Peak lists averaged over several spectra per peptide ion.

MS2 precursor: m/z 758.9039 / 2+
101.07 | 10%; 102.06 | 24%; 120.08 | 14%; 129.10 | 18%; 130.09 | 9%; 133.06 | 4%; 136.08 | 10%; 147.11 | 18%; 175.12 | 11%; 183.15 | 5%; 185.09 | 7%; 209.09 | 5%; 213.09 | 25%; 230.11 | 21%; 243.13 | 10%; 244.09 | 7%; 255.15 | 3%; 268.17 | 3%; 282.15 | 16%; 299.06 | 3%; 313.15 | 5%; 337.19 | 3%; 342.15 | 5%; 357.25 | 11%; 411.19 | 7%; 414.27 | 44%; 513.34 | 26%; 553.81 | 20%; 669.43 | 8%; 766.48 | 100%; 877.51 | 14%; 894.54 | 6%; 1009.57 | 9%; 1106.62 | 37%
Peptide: E(pyro)GIEPDQPGVVGPIK
Conf.: near certain
Alternative assignments: n/a
Modified residues: cyclisation to pyroglutamate on E1; Intensity explained: 83%; Source protein: Aconitate hydratase B (acnB, P36683); Position in protein: 207-221; Order not shown by the fragments: E1-I3, G9-V10, P13-I14
Annotation:
imm(Q)	101.07
imm(E)	102.06
y1-H2O	129.10
y1-NH3	130.09
y1	147.11
int. PD-CO	185.09
int. PD	213.09
int. IE	243.13
int. DQ	244.09
int. GPI	268.17
b3	282.15
y3	357.25
b4	411.19
y4	414.27
y5	513.34
y11(2+)	553.81
y7	669.43
y8	766.48
y9-NH3	877.51
y9	894.54
y10	1009.57
y11	1106.62

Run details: The sample material stems from Escherichia coli. Fragmentation mode: HCD.